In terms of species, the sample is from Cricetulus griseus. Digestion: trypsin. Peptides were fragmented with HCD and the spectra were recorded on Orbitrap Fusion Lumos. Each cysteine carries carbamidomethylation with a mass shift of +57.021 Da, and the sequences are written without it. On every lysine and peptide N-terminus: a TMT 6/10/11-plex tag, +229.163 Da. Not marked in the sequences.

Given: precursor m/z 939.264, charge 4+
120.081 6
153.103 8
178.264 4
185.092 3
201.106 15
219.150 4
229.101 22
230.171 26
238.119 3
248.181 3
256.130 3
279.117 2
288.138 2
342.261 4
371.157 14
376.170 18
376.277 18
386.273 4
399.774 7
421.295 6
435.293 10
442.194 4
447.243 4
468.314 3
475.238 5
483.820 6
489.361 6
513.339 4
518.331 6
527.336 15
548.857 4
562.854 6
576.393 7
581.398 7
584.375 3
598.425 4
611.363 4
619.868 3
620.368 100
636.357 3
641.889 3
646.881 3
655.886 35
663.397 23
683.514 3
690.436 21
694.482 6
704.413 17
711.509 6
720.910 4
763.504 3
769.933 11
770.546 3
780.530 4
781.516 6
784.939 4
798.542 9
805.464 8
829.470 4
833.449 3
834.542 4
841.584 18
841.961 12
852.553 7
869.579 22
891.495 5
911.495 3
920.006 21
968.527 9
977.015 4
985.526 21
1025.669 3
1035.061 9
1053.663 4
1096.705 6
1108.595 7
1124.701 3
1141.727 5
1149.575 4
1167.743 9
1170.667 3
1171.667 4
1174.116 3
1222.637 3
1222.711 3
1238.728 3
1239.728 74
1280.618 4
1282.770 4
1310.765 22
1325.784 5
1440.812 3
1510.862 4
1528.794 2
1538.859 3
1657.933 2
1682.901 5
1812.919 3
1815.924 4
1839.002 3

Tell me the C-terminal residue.
K = lysine.

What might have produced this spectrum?
1) RVIISAPSADAPMFVMGVNQDKYDNSLK	secure, 99%

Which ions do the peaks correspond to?
120.081  imm F
185.092  int(PS)
201.106  int(PM-CO)
229.101  int(PM)
230.171  intact tag
238.119  int(SAP-H2O)
256.130  int(SAP)
279.117  int(MF)
288.138  int(VMG)
371.157  int(PSAD)
376.170  int(PMF)
376.277  y1
386.273  b1
399.774  b5++
435.293  b6++
442.194  int(PSADA)
468.314  b2-NH3
475.238  int(PMFV)
483.820  b7++
489.361  y2
518.331  b8-H2O++
527.336  b8++
562.854  b9++
576.393  y3
581.398  b3-NH3
598.425  b3
611.363  b10-H2O++
620.368  b10++
636.357  int(DKY)
646.881  b11-H2O++
655.886  b11++
663.397  y7++
683.514  a4
690.436  y4
694.482  b4-NH3
704.413  b12++
711.509  b4
720.910  y8++
769.933  b13++
770.546  a5
780.530  b5-H2O
781.516  b5-NH3
784.939  y9++
798.542  b5
805.464  y5
833.449  y10-NH3++
841.584  a6
841.961  y10++
852.553  b6-NH3
869.579  b6
891.495  y11++
911.495  y12-NH3++
920.006  y12++
968.527  y6
977.015  y13-NH3++
985.526  y13++
1025.669  a8
1035.061  y14++
1053.663  b8
1096.705  a9
1108.595  y15++
1124.701  b9
1174.116  y16++
1222.637  y17++
1222.711  b10-NH3
1239.728  b10
1282.770  a11
1310.765  b11
1325.784  y7
1440.812  y8
1510.862  a13
1538.859  b13
1682.901  y10
1839.002  y12

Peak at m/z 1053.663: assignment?
The signal at m/z 1053.663 is annotated b8: the first 8 residues (RVIISAPS), charge 1+.

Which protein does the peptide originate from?
Glyceraldehyde-3-phosphate dehydrogenase (GAPDH, P17244), residues 116 to 143 (other genes whose proteins hold it: 7).